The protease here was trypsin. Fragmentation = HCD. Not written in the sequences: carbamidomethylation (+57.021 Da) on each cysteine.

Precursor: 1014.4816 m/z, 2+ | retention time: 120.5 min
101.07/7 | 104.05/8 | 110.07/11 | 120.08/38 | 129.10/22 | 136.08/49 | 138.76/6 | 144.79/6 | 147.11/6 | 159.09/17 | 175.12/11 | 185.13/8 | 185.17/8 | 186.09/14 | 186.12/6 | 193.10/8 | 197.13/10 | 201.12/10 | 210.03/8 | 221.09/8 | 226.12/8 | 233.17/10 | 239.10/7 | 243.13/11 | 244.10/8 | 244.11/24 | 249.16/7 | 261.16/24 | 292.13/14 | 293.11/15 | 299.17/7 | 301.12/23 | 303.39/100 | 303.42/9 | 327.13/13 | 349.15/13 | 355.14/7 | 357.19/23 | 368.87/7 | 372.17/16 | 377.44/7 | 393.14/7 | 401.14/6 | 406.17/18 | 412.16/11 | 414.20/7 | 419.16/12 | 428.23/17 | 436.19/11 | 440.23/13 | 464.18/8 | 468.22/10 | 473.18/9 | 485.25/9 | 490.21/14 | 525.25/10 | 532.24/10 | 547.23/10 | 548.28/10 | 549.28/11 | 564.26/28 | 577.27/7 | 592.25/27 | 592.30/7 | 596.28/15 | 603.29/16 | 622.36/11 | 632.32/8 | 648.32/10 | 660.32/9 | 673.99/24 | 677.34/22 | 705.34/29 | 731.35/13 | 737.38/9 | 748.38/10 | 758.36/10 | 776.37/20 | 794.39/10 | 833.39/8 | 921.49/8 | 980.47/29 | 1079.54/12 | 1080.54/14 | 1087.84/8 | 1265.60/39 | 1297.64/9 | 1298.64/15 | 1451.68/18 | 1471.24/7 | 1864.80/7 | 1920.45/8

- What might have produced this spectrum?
    ANDYLWGEVGADDYQLAK	strong, 90%

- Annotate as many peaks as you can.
  imm Q = 101.07, y1-H2O+ = 129.10, imm Y = 136.08, y1+ = 147.11, imm W = 159.09, b2+ = 186.09, y2-NH3+ = 201.12, GAD internal = 244.10, b3+ = 301.12, LWG internal = 357.19, NDY internal = 393.14, a4+ = 436.19, b4+ = 464.18, b5+ = 577.27, y11-NH3++ = 596.28, y5+ = 622.36, y6+ = 737.38, y9+ = 980.47, y10+ = 1079.54, y10+ iso1 = 1080.54, y12+ = 1265.60, y13+ = 1451.68, b17-NH3+ = 1864.80